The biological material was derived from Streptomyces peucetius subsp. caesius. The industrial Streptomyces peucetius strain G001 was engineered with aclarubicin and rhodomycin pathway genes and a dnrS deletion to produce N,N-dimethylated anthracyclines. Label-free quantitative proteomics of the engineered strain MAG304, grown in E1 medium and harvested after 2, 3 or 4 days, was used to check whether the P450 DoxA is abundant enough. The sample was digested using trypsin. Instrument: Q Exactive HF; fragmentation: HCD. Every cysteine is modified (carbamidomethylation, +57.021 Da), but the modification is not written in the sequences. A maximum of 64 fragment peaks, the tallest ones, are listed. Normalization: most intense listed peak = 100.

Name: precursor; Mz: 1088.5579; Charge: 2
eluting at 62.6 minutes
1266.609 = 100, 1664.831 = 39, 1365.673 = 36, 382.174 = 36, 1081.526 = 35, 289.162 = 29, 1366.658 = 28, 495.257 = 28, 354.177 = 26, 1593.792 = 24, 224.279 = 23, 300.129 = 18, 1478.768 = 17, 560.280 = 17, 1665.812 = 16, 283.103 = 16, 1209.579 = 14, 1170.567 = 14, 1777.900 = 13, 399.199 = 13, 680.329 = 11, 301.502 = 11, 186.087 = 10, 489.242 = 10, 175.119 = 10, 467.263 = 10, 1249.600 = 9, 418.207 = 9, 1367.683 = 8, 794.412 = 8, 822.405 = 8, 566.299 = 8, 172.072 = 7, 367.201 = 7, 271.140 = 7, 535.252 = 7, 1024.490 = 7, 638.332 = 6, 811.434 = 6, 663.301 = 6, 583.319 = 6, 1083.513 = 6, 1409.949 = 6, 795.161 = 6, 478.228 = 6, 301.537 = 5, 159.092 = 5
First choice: QGNVLADLVGQGTTYVAAEGGR (99%)
Mods: none
Elemental formula: C92H150N28O33
Theoretical neutral mass: 2175.0920 Da
Share of listed intensity explained: 74%
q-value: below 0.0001
Residues whose order the peaks leave open: Q1-G2, Y15-V16
Matched peaks:
y13+	1266.609
y17+	1664.831
y14+	1365.673
b4-NH3+	382.174
y11+	1081.526
y3+	289.162
b5-NH3+	495.257
y16+	1593.792
b3+	300.129
y15+	1478.768
y6+	560.280
b3-NH3+	283.103
y12+	1209.579
y18+	1777.900
b4+	399.199
b7-H2O+	680.329
b2+	186.087
y5+	489.242
y1+	175.119
y13-NH3+	1249.600
y4+	418.207
b8-NH3+	794.412
y8+	822.405
b6-NH3+	566.299
internal GN	172.072
internal GNV	271.140
y10+	1024.490
b8+	811.434
b6+	583.319